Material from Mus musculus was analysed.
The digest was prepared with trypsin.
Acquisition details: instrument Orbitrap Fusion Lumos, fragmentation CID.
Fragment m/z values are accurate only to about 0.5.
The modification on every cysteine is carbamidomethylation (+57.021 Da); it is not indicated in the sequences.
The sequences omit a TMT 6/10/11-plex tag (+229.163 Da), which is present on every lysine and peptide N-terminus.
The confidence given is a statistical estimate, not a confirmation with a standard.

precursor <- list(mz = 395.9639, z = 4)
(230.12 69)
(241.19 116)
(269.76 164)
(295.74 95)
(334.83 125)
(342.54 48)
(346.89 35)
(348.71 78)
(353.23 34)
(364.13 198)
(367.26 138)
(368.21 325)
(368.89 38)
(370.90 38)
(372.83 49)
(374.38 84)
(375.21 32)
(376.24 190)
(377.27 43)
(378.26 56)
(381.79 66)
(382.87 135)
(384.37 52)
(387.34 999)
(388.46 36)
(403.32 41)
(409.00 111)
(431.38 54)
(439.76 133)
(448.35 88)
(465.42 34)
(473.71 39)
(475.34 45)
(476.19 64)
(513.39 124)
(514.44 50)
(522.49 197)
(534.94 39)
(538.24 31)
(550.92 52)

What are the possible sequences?
HNGPENW[Trp->Kynurenin]HK 90%

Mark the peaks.
y6²⁺ = 522.49, y1 = 376.24, b3²⁺ = 269.76, b1 = 367.26, b5²⁺ = 382.87, b6²⁺ = 439.76, y2 = 513.39, b2²⁺ = 241.19, y2 13C = 514.44, y1 13C = 377.27, b3 = 538.24

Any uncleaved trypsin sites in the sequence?
None were missed.

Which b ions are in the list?
b1, b2, b3, b5 and b6.